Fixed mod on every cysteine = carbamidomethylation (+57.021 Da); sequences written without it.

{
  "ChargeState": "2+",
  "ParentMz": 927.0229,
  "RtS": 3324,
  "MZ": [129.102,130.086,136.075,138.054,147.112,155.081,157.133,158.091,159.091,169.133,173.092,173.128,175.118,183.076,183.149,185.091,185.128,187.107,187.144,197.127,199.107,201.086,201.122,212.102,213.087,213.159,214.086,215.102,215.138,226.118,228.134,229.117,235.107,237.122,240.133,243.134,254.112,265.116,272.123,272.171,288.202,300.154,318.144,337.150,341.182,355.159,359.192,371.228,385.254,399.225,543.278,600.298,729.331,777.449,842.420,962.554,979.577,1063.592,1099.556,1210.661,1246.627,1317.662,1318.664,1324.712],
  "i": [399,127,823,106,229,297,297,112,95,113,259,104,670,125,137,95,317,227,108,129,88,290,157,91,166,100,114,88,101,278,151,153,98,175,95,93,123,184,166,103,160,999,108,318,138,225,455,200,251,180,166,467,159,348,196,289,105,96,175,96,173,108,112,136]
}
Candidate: ALDVLNFTPLNNRPIR (0.90)
Modifications: none
Error: -0.4 ppm
Observed mass: 1852.031 Da
Identified fragments: 300.154 -> b3, 175.118 -> y1, 777.449 -> y13(2+), 185.128 -> b2, 157.133 -> a2, 962.554 -> y8-NH3, 385.254 -> y3, 371.228 -> a4, 399.225 -> b4, 288.202 -> y2, 1324.712 -> y11-NH3, 158.091 -> y1-NH3, 979.577 -> y8, 1210.661 -> y10-NH3, 1063.592 -> y9-NH3
Probably co-isolated: EAATYAFGSILEGPSPDK (2+), giving 147.112 -> y1, 201.086 -> b2, 272.123 -> b3, 359.192 -> y3, 543.278 -> y5, 600.298 -> y6, 842.420 -> y8, 1099.556 -> y11, 1246.627 -> y12, 1317.662 -> y13

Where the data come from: Digestion was done with trypsin. Fragmented by HCD.